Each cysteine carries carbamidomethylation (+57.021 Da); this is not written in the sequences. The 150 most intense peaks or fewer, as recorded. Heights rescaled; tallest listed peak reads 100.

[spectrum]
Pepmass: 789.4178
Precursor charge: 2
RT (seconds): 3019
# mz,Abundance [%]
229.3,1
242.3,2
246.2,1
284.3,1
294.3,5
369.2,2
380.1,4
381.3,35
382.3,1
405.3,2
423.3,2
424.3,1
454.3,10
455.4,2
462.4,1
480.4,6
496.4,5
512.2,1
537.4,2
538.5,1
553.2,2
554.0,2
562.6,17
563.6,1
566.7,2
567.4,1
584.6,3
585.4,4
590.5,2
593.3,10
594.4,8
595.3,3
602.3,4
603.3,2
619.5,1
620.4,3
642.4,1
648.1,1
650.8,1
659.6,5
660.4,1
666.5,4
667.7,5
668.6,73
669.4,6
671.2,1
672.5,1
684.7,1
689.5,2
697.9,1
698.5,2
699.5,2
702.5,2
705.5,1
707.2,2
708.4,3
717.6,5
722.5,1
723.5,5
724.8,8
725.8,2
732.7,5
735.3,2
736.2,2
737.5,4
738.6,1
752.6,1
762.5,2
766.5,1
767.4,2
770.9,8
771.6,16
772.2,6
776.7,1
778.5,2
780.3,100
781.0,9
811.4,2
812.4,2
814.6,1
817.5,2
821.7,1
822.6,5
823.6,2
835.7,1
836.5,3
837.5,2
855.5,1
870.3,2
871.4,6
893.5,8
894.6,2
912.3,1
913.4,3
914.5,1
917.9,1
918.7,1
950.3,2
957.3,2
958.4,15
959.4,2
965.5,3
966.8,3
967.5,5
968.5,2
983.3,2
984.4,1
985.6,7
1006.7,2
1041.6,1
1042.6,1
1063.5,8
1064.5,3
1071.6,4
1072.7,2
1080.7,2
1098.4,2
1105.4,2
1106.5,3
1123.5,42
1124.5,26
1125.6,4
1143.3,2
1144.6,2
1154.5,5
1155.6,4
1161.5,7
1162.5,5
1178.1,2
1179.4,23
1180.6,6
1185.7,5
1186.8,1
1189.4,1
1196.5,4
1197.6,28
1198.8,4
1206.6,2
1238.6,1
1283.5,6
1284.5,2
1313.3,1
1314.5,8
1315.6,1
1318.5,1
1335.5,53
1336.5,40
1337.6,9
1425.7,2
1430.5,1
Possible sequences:
- EK(+6)ENLSYDLVPMK(+6), 0.99
Calculated mass: 1576.8210 Da | Species: Mus musculus | Order not shown by the fragments: P11-K13
Labelled peaks: 381.3 y3; 382.3 y3 iso1; 480.4 y4; 593.3 y5; 602.3 b5-18; 620.4 b5; 708.4 y6; 724.8 y12(2+); 780.3 precursor-18(2+); 871.4 y7; 958.4 y8; 959.4 y8 iso1; 967.5 b8-18; 968.5 b8-18 iso1; 985.6 b8; 1071.6 y9; 1072.7 y9 iso1; 1098.4 b9; 1179.4 b10-18; 1185.7 y10; 1186.8 y10 iso1; 1197.6 b10; 1198.8 b10 iso1; 1314.5 y11; 1315.6 y11 iso1

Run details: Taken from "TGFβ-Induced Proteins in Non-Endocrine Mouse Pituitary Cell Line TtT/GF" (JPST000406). Species sampled: Mus musculus. Sample details: strain: TtT/GF; material: cultured cells; silac mix: vehicle (light) and SB431542 TGFβ receptor I inhibitor (heavy); fraction: fraction 4. Cleaved with trypsin. The instrument was LTQ Orbitrap. Fragment masses are of low resolution, good to about 0.5 m/z.